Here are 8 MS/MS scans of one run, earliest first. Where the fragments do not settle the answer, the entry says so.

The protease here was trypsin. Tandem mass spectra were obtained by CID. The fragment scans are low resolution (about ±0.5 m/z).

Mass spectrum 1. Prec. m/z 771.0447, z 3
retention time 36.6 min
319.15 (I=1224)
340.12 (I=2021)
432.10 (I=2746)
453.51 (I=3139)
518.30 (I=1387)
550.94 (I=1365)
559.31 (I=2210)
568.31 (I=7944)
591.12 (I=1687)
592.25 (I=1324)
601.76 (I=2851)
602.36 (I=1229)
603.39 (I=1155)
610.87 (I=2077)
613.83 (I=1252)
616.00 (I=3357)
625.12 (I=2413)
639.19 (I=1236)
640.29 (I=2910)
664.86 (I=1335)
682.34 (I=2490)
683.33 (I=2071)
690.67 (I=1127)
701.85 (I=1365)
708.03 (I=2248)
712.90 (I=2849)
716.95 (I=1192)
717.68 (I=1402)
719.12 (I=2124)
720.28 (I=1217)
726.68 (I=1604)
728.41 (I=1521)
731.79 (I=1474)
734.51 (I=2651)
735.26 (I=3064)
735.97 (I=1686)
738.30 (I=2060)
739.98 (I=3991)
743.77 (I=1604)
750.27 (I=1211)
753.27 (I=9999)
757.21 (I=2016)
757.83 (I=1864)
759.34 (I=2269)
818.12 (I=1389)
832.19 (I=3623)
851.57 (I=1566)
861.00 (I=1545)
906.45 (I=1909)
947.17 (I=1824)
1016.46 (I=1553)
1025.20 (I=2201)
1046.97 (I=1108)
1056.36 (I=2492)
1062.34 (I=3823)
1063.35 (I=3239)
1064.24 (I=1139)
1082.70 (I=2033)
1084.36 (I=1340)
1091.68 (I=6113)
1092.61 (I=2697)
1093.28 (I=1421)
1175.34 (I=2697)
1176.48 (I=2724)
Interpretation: KALQEAHQQTLDDLQAEEDK via the M+1 peak (very likely, 90%)
Elemental formula: C96H156N28O38
Bond coverage: 9 of 19
Residues whose order the peaks leave open: A2-Q8, Q9-T10, A16-E18, D19-K20
Assignments: 591.12 is y5, 719.12 is y6, 832.19 is y7, 947.17 is y8, 1062.34 is y9, 1175.34 is y10, 1091.68 is y19^2, 906.45 is b8, 453.51 is b8^2, 568.31 is b10^2, 682.34 is b12^2, 739.98 is b13^2, 1025.20 is b18^2, 559.31 is b10-18^2, 1082.70 is b19^2 or y19-18^2, 720.28 is y6 isotope, 1063.35 is y9 isotope

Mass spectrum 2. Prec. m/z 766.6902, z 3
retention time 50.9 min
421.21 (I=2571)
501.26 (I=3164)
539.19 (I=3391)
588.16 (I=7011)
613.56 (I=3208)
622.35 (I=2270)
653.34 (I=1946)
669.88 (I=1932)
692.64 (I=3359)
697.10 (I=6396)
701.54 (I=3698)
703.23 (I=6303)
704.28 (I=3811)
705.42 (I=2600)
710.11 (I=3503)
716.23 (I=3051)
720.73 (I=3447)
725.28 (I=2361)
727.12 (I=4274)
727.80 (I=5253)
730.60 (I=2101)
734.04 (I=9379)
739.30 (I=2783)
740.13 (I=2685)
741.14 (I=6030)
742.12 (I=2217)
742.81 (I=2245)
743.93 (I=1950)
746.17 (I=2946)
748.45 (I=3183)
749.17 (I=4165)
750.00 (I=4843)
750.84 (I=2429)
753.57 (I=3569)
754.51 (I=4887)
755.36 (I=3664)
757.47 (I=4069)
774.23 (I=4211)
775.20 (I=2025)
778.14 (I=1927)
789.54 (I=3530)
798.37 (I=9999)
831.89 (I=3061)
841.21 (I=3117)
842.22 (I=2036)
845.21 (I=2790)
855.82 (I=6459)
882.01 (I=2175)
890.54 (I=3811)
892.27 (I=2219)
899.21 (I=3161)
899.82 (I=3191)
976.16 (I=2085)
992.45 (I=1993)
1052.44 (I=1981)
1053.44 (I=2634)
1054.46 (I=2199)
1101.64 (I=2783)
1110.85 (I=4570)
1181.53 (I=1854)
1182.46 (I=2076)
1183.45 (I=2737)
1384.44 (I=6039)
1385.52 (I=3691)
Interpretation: SEQSN[+0.9840]GSVLHEAAAAAADSPAGTR (toss-up, 60%); or SEQ[+0.9840]SNGSVLHEAAAAAADSPAGTR (long shot, 10%)
The peaks do not settle the modification site.
Assignments under the best match: 501.26 is y5, 588.16 is y6, 703.23 is y7, 774.23 is y8, 845.21 is y9, 727.80 is b15^2, 798.37 is b17^2, 855.82 is b18^2, 899.82 is b19^2, 1053.44 is b23-18^2, 775.20 is y8 isotope

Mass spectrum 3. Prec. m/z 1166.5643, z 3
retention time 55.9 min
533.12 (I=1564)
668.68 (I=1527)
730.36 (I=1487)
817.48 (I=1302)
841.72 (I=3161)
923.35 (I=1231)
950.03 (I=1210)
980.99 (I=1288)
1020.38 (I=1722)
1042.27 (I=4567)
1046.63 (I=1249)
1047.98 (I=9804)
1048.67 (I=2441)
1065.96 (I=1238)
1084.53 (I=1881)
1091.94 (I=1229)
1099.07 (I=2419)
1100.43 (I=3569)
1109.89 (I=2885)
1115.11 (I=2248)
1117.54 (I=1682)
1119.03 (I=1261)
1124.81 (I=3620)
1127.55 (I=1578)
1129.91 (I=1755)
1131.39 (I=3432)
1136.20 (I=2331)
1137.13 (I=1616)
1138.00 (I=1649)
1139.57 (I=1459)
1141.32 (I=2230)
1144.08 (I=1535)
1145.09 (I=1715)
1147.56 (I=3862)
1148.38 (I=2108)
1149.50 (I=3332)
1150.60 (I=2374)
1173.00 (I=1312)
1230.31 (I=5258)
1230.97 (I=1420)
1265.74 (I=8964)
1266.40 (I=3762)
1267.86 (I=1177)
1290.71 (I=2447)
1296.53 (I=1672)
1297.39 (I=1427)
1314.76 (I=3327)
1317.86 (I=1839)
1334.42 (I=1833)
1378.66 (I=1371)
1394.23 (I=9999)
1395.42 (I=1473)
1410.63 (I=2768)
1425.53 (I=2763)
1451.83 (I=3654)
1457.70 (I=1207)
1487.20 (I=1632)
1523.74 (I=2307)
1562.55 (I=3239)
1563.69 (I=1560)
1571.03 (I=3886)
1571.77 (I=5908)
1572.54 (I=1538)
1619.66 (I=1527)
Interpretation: VAGEPAADGTVAC[+57.0215]PC[+57.0215]C[+57.0215]QAPTRPQ[+0.9840]ALSTNLQLSR (long shot, 15%); or VAGEPAADGTVAC[+57.0215]PC[+57.0215]C[+57.0215]Q[+0.9840]APTRPQALSTNLQLSR (long shot, 10%)
The peaks do not settle the modification site.
Assignments under the best match: 730.36 is y6, 1230.31 is y21^2, 1265.74 is y22^2, 1394.23 is y25^2, 1451.83 is y26^2, 1487.20 is y27^2, 1571.03 is y29^2, 1047.98 is y29^3, 1296.53 is b14, 1290.71 is b25^2, 1334.42 is b26^2, 1562.55 is b30^2, 1084.53 is y10-18, 1297.39 is b14 isotope

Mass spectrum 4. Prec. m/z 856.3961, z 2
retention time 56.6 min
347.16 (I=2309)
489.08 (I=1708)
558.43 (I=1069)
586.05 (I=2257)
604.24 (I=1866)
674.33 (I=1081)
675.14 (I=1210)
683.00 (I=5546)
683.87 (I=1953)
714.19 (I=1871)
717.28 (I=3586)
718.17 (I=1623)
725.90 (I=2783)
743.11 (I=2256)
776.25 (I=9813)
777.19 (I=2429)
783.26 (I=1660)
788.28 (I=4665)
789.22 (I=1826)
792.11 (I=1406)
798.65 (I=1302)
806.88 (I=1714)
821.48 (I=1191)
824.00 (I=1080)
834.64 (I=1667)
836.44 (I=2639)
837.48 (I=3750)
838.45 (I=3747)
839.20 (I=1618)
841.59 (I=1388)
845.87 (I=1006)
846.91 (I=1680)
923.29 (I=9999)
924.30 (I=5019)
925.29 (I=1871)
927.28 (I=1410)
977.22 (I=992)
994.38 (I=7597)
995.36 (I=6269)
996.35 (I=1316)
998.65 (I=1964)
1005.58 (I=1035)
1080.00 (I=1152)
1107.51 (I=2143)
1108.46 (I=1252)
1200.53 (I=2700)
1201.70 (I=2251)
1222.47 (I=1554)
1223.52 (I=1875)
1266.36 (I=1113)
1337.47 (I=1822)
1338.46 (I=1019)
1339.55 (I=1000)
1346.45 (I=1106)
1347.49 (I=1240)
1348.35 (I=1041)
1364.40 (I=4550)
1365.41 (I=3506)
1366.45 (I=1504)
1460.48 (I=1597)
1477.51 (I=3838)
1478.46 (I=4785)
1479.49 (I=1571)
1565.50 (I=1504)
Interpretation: MEIDDLASN[+0.9840]M[+15.9949]EVISK (toss-up, 55%); or MEIDDLASNM[+15.9949]EVISK via the M+1 peak (toss-up, 40%)
Deamidation and a 13C precursor both add about 1 Da.
Assignments under the best match: 347.16 is y3, 837.48 is y7, 995.36 is y9, 1223.52 is y11, 489.08 is b4, 604.24 is b5, 717.28 is b6, 788.28 is b7, 1266.36 is b11, 1478.46 is b13, 1565.50 is b14, 586.05 is b5-18, 1347.49 is b12-18, 1460.48 is b13-18, 718.17 is b6 isotope, 789.22 is b7 isotope, 996.35 is y9 isotope, 1348.35 is b12-18 isotope, 1479.49 is b13 isotope

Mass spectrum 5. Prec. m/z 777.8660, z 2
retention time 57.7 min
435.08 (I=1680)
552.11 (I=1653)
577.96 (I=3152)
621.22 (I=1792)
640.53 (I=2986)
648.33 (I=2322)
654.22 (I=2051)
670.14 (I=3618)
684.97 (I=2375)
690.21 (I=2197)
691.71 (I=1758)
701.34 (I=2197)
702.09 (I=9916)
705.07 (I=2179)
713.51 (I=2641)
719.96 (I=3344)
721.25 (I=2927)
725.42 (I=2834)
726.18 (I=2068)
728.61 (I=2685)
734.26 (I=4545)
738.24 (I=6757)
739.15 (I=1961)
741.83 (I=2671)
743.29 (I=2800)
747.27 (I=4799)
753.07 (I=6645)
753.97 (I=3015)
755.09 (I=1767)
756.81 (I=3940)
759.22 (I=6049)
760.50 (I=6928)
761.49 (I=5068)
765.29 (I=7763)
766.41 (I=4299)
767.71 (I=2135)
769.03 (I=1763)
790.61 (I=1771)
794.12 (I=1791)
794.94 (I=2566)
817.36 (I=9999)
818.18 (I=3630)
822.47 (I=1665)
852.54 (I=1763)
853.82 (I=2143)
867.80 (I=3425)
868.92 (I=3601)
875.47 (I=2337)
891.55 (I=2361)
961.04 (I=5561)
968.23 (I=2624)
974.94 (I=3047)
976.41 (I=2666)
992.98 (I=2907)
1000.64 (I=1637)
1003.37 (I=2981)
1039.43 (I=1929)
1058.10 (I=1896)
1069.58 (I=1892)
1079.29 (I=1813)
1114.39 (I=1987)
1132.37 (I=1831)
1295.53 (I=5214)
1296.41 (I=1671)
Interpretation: VC[+57.0215]YEGQ[+0.9840]PVGEFIR (very likely, 95%)
Elemental formula: C69H103N17O22S
Bond coverage: 6 of 12
Residues whose order the peaks leave open: V1-C2, G5-Q6, P7-V8, G9-E10, F11-R13
Assignments: 435.08 is y3, 621.22 is y5, 817.36 is y7, 1003.37 is y9, 1132.37 is y10, 1295.53 is y11, 648.33 is y11^2, 552.11 is b4, 738.24 is b6, 721.25 is b6-17, 769.03 is p-18^2, 739.15 is b6 isotope, 818.18 is y7 isotope, 1296.41 is y11 isotope

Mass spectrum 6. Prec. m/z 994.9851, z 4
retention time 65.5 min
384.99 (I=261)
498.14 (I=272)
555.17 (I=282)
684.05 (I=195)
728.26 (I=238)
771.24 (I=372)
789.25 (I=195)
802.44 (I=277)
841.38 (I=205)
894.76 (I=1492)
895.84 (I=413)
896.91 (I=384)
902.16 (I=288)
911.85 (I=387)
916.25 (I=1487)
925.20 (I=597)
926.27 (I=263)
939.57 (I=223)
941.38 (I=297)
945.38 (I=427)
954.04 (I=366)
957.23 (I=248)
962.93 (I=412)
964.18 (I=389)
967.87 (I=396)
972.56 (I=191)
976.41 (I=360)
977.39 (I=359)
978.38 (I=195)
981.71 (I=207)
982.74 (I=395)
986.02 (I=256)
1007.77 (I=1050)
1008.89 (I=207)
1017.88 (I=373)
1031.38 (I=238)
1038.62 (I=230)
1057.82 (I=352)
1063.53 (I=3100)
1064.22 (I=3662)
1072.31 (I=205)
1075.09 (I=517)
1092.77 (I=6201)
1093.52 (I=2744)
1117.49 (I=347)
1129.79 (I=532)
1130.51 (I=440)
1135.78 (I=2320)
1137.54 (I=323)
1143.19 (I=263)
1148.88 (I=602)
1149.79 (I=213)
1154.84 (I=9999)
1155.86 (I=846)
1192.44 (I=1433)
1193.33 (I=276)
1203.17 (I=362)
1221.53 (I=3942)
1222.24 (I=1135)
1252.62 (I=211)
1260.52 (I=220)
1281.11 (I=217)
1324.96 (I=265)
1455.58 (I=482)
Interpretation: EWSLGESPAGGEEQDKQN[+0.9840]ANSQLSTLFVEKPQTGSVK (long shot, 25%); or EWSLGESPAGGEEQDKQNANSQLSTLFVEKPQTGSVK via the M+1 peak (long shot, 20%); or EWSLGESPAGGEEQDKQNAN[+0.9840]SQLSTLFVEKPQTGSVK (long shot, 15%); or EWSLGESPAGGEEQDKQNANSQ[+0.9840]LSTLFVEKPQTGSVK (long shot, 10%)
Assignments under the best match: 1075.09 is y20^2, 1203.17 is y22^2, 1324.96 is y24^2, 1063.53 is y30^3, 1092.77 is y31^3, 1135.78 is y32^3, 1154.84 is y33^3, 1192.44 is y34^3, 1221.53 is y35^3, 789.25 is b7, 498.14 is b4-18, 555.17 is b5-18, 771.24 is b7-18, 1007.77 is y28^3 or b19^2

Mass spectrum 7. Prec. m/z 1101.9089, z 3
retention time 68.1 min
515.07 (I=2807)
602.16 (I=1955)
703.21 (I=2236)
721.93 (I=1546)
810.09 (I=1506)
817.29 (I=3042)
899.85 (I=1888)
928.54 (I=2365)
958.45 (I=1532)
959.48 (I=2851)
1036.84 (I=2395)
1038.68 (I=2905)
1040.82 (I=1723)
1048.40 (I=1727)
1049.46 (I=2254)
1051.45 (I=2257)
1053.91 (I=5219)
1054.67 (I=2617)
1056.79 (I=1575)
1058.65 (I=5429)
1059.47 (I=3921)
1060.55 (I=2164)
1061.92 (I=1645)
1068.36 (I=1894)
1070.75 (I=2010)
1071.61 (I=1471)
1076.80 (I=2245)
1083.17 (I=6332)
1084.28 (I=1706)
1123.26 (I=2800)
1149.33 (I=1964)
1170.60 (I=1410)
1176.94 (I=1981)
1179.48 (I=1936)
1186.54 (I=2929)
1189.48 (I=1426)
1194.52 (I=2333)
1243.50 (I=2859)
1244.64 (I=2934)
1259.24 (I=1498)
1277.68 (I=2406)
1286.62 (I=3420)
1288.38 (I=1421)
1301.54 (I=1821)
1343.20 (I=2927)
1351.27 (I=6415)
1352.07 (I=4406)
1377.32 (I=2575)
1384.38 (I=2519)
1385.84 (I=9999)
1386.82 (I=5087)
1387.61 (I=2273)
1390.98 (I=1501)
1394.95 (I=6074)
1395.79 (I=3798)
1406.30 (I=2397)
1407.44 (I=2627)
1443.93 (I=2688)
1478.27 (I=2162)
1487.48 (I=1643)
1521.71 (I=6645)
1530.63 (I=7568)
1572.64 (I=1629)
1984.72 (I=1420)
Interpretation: LDSTQLQQLHNQVLLEQQQLQNTSPSSPK via the M+1 peak (very likely, 85%)
Elemental formula: C140H232N42O50
Bond coverage: 13 of 28
Residues whose order the peaks leave open: L1-T4, Q5-Q7, Q8-V13, L15-E16, P25-S27, P28-K29
Assignments: 515.07 is y5, 602.16 is y6, 703.21 is y7, 817.29 is y8, 1058.65 is y10, 1186.54 is y11, 721.93 is y13^2, 899.85 is y16^2, 1259.24 is y22^2, 1443.93 is y25^2, 810.09 is b14^2, 1123.26 is b19^2, 1179.48 is b20^2, 1243.50 is b21^2, 1351.27 is b23^2, 1394.95 is b24^2, 1530.63 is b27^2, 1170.60 is b20-18^2, 1385.84 is b24-18^2, 1521.71 is b27-18^2 or b27-17^2, 1059.47 is y10 isotope

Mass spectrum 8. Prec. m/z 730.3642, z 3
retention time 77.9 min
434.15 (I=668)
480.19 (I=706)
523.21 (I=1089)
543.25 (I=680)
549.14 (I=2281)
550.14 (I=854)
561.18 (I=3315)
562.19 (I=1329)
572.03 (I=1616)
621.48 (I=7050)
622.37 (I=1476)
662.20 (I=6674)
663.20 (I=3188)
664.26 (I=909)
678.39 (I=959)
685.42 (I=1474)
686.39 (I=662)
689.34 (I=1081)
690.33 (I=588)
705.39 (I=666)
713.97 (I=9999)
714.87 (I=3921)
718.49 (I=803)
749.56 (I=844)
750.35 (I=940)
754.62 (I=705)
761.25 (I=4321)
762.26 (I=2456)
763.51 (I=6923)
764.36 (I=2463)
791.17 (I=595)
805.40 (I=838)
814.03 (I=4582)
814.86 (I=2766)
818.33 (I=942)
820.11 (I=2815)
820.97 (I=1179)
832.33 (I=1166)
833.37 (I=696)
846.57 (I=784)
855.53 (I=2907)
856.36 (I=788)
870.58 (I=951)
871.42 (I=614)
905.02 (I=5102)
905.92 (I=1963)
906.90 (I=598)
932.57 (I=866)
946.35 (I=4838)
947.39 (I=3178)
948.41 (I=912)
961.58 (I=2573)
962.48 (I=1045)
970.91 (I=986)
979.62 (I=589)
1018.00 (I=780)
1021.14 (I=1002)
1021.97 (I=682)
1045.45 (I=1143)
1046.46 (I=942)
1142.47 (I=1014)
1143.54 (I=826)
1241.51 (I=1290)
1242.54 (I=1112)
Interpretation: ASAFALQ[+0.9840]EQ[+0.9840]PVVNAVIDDATK (toss-up, 60%); or ASAFALQEQ[+0.9840]PVVNAVIDDATK via the M+1 peak (long shot, 10%)
Deamidation and a 13C precursor both add about 1 Da.
Assignments under the best match: 434.15 is y4, 549.14 is y5, 662.20 is y6, 761.25 is y7, 832.33 is y8, 946.35 is y9, 1241.51 is y12, 621.48 is y12^2, 750.35 is y14^2, 561.18 is b6, 543.25 is b6-18, 523.21 is y10^2 or b10^2, 1045.45 is y10 or b10, 550.14 is y5 isotope, 562.19 is b6 isotope, 663.20 is y6 isotope, 762.26 is y7 isotope, 833.37 is y8 isotope, 947.39 is y9 isotope, 1242.54 is y12 isotope